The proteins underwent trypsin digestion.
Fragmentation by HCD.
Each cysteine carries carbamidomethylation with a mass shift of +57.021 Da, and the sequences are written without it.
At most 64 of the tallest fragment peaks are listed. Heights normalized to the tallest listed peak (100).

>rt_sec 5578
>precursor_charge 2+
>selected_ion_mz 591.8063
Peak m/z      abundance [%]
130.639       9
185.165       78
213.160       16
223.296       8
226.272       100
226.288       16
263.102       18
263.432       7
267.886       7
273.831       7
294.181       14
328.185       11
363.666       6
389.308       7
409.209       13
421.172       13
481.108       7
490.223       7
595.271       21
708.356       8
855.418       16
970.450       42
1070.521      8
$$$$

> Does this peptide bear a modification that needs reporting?
Nope.

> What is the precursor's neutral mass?
It is 1181.598 Da, since (m/z − 1.00728) × 2 gives that value.

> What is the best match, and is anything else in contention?
- IVDFLADDFK | 0.99

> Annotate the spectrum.
185.165 (a2), 213.160 (b2), 263.102 (DF internal), 294.181 (y2), 328.185 (b3), 409.209 (y3), 595.271 (y5), 708.356 (y6), 855.418 (y7), 970.450 (y8)

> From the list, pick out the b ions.
b2 and b3.

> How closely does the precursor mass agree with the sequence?
The error is +1.0 ppm, given a calculated m/z of 591.8057.